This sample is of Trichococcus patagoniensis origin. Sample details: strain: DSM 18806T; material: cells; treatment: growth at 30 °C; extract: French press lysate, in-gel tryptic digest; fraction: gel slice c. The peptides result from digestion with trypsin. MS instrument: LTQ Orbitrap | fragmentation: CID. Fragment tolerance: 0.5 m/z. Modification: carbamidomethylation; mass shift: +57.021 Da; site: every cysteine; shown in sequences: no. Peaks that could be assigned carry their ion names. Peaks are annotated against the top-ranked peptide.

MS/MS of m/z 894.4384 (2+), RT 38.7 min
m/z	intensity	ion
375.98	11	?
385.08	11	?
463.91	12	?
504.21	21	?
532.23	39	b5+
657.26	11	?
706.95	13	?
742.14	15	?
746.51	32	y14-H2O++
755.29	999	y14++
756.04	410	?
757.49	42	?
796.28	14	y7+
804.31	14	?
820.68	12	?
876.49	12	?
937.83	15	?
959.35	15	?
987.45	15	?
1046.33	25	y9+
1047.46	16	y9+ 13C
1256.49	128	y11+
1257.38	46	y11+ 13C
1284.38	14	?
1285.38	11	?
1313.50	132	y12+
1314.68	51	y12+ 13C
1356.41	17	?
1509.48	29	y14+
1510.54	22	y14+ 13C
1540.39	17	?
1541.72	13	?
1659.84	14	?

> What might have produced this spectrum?
#1 FMPVGPISYYEAGQTK - 0.99

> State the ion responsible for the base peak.
The ion y14++ accounts for m/z 755.29: the last 14 residues (PVGPISYYEAGQTK), charge 2+.

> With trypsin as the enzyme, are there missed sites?
No, none.